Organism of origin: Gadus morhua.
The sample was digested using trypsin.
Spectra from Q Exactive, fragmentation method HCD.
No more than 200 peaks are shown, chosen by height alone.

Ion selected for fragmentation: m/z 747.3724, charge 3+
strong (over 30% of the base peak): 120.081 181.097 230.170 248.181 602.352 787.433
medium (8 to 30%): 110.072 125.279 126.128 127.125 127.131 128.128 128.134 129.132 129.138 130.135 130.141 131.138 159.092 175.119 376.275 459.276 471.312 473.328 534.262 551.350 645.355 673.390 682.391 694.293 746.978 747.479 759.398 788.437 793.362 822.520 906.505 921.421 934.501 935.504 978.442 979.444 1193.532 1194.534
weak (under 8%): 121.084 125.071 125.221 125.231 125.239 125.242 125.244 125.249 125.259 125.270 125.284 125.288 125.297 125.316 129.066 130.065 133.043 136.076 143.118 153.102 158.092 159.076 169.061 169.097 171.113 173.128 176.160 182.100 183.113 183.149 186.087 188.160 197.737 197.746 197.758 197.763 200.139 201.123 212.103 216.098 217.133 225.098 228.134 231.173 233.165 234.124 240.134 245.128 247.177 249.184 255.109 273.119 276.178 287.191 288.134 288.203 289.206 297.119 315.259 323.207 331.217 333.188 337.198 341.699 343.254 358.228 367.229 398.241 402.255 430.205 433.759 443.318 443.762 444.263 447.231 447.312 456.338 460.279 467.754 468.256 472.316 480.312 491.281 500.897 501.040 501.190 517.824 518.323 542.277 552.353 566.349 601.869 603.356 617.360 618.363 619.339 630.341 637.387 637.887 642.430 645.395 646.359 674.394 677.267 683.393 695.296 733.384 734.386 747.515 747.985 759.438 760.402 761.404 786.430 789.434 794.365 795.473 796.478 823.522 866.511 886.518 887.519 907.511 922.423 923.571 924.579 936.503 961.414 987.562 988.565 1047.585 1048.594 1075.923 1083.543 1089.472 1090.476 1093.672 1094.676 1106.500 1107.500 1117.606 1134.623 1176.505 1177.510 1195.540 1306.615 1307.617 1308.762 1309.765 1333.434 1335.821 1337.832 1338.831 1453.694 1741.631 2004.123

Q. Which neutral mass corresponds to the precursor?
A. 2239.095 Da; that is (m/z − 1.00728) times 3.

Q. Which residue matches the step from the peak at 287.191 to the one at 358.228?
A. The step is 71.037; alanine (A) has residue mass 71.037 and matches it.

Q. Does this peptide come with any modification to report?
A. Yes. What should be reported: a TMT 6/10/11-plex tag on the N-terminus and carbamidomethylation on C14.

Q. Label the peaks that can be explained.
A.
- F immonium, 120.08
- F immonium M+1, 121.08
- reporter, 126.13
- reporter, 127.13
- reporter, 127.13
- reporter, 128.13
- reporter, 128.13
- reporter, 129.13
- reporter, 129.14
- reporter, 130.14
- reporter, 130.14
- reporter, 131.14
- C(cam) immonium, 133.04
- y1-NH3, 158.09
- int GT, 159.08
- int LS-CO, 173.13
- y1, 175.12
- int LS-H2O, 183.11
- int AN, 186.09
- int QV-CO, 200.14
- int LS, 201.12
- int SQ, 216.10
- int QV, 228.13
- intact tag, 230.17
- intact tag M+1, 231.17
- int SQG-H2O, 255.11
- int SQG, 273.12
- b1, 287.19
- y3, 333.19
- b2, 358.23
- y4-NH3, 430.21
- a3, 443.32
- y4, 447.23
- b3, 471.31
- b3 M+1, 472.32
- y5, 534.26
- b4, 602.35
- b4 M+1, 603.36
- a5, 645.40
- b5, 673.39
- b5 M+1, 674.39
- y6-NH3, 677.27
- y6, 694.29
- y6 M+1, 695.30
- a6, 759.44
- b6, 787.43
- b6 M+1, 788.44
- b6 M+2, 789.43
- y7, 793.36
- y7 M+1, 794.37
- a7, 906.51
- a7 M+1, 907.51
- y8, 921.42
- y8 M+1, 922.42
- b7, 934.50
- b7 M+1, 935.50
- b7 M+2, 936.50
- y9-NH3, 961.41
- y9, 978.44
- y9 M+1, 979.44
- b8, 1047.59
- b8 M+1, 1048.59
- y10-NH3, 1089.47
- y10-NH3 M+1, 1090.48
- y10, 1106.50
- y10 M+1, 1107.50
- b9, 1134.62
- y11-NH3, 1176.51
- y11-NH3 M+1, 1177.51
- y11, 1193.53
- y11 M+1, 1194.53
- y11 M+2, 1195.54
- y12, 1306.62
- y12 M+1, 1307.62
- y13, 1453.69

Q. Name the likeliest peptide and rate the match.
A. [TMT6plex]-GALMANFLSQGQVC[Carbamidomethyl]SNGTR, probability 99%

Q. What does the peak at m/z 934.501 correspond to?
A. The identity of the m/z 934.501 peak is b7: the first 7 residues (GALMANF), charge 1+.

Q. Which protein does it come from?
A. Aldehyde dehydrogenase 9 family, member A1b (A0A8C5CYA3), residues 299 to 317; it is shared, with other genes numbering 2.

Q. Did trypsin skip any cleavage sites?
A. Missed sites: 0.

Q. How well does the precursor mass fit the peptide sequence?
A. The error is -3.9 ppm, given a calculated m/z of 747.3753.